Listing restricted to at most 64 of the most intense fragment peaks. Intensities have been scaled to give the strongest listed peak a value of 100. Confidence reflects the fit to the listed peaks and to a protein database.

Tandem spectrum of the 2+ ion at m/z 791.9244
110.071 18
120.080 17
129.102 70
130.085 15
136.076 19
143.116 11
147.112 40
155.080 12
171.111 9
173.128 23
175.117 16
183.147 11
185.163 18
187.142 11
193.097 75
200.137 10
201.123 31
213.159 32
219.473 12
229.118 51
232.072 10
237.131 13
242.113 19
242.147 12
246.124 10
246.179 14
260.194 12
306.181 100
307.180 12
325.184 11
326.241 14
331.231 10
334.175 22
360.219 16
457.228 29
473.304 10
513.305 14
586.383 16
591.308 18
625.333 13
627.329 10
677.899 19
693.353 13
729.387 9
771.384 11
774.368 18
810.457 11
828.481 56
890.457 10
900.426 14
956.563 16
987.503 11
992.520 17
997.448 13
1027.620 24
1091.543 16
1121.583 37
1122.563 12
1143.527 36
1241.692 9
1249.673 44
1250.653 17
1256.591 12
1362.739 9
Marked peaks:
- 147.112: y1+
- 246.179: y2+
- 360.219: y3+
- 473.304: y4+
- 586.383: y5+
- 992.520: y8+
- 1121.583: y9+
- 1249.673: y10+
- 625.333: y10++
- 1362.739: y11+
- 334.175: b2+
- 591.308: b4+
- 997.448: b7+
- 129.102: y1-H2O+
- 130.085: y1-NH3+
- 193.097: a1+
- 306.181: a2+
- 136.076: Imm-Y
Sequence: [+57.0215]-YLKEYQDLLNVK [fairly confident]
PTMs: carbamidomethylation on the N-terminus
Precursor mass error: -3.8 ppm
Cleavages seen: 9 of 11
Species: Homo sapiens

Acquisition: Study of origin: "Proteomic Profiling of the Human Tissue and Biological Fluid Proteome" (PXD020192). The biological material was derived from Homo sapiens. The sample: material: medulla oblongata; clinical group: normal. The protease used was trypsin. These are HCD spectra acquired on Q Exactive HF.